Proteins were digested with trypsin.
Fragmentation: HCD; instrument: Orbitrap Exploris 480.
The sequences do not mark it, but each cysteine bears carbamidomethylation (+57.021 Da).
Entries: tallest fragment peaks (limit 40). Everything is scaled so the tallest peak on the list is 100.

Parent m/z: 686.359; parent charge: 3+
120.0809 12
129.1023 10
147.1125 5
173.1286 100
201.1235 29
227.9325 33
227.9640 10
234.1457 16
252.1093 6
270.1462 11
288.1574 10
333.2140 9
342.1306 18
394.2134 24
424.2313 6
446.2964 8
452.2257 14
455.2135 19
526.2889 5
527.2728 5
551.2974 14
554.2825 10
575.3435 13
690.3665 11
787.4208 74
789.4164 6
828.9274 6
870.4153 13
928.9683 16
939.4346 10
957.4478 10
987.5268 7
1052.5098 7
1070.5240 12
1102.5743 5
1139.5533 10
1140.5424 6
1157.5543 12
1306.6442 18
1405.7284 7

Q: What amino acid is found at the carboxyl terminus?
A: Lysine, K.

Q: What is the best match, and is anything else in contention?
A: SLSLGGHVGFDSLPDQ[+0.9840]LVSK
Reliability: almost certain, 99%
Alternatives: none in contention

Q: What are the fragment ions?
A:
  120.0809 imm. F
  129.1023 y1-H2O
  147.1125 y1
  173.1286 a2
  201.1235 b2
  234.1457 y2
  252.1093 int GGH
  270.1462 b3-H2O
  288.1574 b3
  333.2140 y3
  342.1306 int PDQ[+0.9840]
  394.2134 y7^2+
  446.2964 y4
  455.2135 int LPDQ[+0.9840]
  554.2825 int PDQ[+0.9840]LV
  575.3435 y5
  690.3665 y6
  787.4208 y7
  828.9274 y16^2+
  928.9683 y18^2+
  987.5268 y9
  1052.5098 b11-H2O
  1070.5240 b11
  1102.5743 y10
  1139.5533 b12-H2O
  1157.5543 b12
  1306.6442 y12
  1405.7284 y13

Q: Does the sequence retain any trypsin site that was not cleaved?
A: Missed sites: 0.

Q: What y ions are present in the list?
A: y1, y2, y3, y4, y5, y6, y7, y9, y10, y12, y13, y16 and y18.

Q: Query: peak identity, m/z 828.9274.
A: Assignment for m/z 828.9274: y16^2+, i.e. the last 16 residues (GGHVGFDSLPDQLVSK), charge 2+.